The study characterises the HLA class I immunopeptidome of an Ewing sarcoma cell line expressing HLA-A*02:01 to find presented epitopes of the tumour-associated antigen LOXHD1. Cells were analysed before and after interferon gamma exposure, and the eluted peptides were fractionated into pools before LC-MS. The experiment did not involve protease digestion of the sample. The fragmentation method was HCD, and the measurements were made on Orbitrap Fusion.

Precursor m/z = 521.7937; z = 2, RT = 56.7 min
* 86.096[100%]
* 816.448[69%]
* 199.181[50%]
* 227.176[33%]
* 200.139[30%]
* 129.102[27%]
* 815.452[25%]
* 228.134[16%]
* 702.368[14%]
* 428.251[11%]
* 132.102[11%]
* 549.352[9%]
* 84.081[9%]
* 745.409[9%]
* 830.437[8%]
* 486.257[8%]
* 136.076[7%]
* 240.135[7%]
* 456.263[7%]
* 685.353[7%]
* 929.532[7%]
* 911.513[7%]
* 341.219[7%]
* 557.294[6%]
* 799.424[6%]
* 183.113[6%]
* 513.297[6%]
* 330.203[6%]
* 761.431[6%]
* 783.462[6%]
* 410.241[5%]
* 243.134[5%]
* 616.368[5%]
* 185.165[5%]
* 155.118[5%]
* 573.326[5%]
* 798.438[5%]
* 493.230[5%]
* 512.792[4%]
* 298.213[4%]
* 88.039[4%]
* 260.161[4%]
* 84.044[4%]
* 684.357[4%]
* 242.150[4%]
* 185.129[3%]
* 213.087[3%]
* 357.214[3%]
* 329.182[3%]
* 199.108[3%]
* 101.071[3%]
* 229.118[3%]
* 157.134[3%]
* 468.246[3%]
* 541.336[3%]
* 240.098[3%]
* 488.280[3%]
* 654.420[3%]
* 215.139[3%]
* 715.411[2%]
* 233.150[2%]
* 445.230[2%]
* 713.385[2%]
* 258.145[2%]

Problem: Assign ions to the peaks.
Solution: y1 +L = 132.102; y2 +T = 233.150; y3 +P = 330.203; y4 +D = 445.230; y5 +K = 573.326; y6 +E = 702.368; y7 +L = 815.452; b2 +NL = 228.134; b3 +L = 341.219; b6 +EKD = 713.385; y2-H2O = 215.139; y6-H2O = 684.357; y8-NH3 = 911.513; y8-NH3^2+ = 456.263; a2 = 200.139; parent-H2O^2+ = 512.792; internal PT = 199.108; internal DP = 213.087; internal EK-H2O = 240.135; internal LE = 243.134; internal EK = 258.145; internal LEKD = 486.257; imm(E-H2O) = 84.044; imm(K-NH3) = 84.081; imm(L/I) = 86.096; imm(D) = 88.039

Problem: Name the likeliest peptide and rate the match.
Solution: NLLEKDPTL
Assignment confidence: 0.99
Lower-ranked matches: none
Probably co-isolated: LLAEKVEQL (2+), giving b2 = 227.176; y2 = 260.161; b3 = 298.213; y5 = 616.368; b6 = 654.420; y6 = 745.409; b7 = 783.462; y7 = 816.448; y8 = 929.532